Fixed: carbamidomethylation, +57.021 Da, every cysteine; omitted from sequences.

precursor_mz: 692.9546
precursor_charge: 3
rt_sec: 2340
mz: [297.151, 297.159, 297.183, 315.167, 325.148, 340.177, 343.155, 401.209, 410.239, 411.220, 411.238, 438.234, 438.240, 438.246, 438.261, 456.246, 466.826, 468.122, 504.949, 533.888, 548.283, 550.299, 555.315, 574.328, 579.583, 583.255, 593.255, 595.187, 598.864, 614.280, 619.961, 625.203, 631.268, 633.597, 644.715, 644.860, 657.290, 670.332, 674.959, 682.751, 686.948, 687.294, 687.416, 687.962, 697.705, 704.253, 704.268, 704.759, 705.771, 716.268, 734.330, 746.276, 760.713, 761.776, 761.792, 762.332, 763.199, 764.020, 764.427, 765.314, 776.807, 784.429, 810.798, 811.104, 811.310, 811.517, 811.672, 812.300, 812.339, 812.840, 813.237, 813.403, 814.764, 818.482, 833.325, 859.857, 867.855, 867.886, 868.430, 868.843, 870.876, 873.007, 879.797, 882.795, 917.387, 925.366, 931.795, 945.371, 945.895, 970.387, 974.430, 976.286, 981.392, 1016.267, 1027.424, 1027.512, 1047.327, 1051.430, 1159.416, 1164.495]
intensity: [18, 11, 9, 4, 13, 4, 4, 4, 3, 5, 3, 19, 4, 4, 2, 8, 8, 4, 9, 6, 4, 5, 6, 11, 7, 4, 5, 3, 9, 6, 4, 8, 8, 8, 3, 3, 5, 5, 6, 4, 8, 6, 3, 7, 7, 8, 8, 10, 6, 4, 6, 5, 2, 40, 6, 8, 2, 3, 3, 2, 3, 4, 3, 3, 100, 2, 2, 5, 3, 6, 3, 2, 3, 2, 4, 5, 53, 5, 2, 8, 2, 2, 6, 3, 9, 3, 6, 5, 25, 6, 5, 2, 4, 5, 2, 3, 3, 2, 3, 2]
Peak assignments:
401.209 → y3
548.283 → y4
1027.424 → y8
1164.495 → y9
704.268 → y10^2+
761.776 → y11^2+
811.310 → y12^2+
867.855 → y13^2+
917.387 → y14^2+
945.895 → y15^2+
343.155 → b4
456.246 → b5
555.315 → b6
670.332 → b7
325.148 → b4-H2O
438.234 → b5-H2O
682.751 → b12-H2O^2+
315.167 → a4
686.948 → parent-H2O^3+
595.187 → VDY(ph)H internal
Shortlist:
1. EGGVIVDY(ph)HGCDFFPER | 99%
Modifications: phosphorylation on Y8 | Chemical formula: C89H126N23O31PS | Calculated monoisotopic mass: 2075.8448 Da | Precursor error: -1.4 ppm | Protein's organism: Homo sapiens | Precursor neutral mass: 2075.842 Da | Order not shown by the fragments: E1-G2, G10-F13, P15-R17

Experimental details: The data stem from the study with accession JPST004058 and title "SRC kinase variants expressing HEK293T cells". The sample is from Homo sapiens. Digested with trypsin.